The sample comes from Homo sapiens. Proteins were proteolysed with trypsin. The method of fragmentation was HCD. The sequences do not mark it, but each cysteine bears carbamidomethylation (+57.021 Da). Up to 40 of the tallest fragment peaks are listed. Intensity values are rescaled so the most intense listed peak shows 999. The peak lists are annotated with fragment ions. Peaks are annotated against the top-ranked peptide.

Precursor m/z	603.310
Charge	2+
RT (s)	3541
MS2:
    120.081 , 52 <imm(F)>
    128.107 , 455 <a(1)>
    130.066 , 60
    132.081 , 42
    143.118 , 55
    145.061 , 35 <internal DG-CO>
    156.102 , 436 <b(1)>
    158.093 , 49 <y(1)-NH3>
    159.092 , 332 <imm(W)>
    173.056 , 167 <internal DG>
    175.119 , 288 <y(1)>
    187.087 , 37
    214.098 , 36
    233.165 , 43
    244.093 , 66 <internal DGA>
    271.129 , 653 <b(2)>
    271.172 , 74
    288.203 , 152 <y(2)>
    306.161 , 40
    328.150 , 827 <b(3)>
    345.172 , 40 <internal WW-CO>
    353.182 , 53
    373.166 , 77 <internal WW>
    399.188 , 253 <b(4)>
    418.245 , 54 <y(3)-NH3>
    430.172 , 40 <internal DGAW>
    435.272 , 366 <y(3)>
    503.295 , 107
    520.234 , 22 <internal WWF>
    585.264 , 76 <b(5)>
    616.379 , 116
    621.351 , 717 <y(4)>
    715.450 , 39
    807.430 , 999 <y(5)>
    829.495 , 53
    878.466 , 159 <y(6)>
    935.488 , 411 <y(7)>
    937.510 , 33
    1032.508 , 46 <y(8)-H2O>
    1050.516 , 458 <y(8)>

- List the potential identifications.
  1) (+42.01)-LDGAWWFLR (firm)

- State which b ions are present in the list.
  b1, b2, b3, b4 and b5.

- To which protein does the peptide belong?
  Tubulointerstitial nephritis antigen-like (TINAGL1, Q9GZM7), residues 275 to 283.

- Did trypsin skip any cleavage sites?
  Zero.

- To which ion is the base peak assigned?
  Ion y(5) is the peak at m/z 807.430: the last 5 residues (WWFLR), charge 1+.